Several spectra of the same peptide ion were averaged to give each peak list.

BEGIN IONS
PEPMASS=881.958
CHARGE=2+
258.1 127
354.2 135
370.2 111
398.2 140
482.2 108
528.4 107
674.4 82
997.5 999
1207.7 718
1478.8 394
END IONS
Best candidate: GGAVGTLMSN(deam)MGLELALK - 0.60
Peak assignments:
a7	528.4
y11	1207.7
y14	1478.8

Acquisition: The origin of the sample is Escherichia coli. Dissociation method: HCD. Fragments were measured at unit resolution, so match them within 0.5 m/z.